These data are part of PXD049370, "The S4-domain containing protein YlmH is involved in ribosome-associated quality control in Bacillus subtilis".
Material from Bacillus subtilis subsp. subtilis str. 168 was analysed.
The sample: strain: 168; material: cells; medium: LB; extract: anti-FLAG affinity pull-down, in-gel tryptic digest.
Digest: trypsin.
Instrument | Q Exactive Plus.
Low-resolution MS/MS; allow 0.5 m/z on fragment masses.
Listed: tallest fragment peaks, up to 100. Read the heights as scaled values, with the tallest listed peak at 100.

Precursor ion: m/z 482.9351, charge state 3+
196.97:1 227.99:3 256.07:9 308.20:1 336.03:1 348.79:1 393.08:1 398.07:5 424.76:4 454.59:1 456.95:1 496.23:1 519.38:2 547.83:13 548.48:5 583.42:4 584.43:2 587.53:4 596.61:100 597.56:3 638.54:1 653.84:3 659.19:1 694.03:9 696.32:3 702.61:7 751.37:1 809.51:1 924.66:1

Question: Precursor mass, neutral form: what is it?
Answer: 1445.783 Da, obtained as 3 × (m/z − 1.00728).

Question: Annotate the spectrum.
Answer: 583.42 (y5), 696.32 (y6), 809.51 (y7), 547.83 (y10²⁺), 596.61 (y11²⁺), 398.07 (y11³⁺), 653.84 (y12²⁺), 256.07 (b2), 751.37 (b7), 587.53 (y11-H2O²⁺), 227.99 (a2), 584.43 (y5 isotope)

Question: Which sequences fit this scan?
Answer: (+26)-NDPGIDILSVIHK [0.85]; something unlisted [0.15]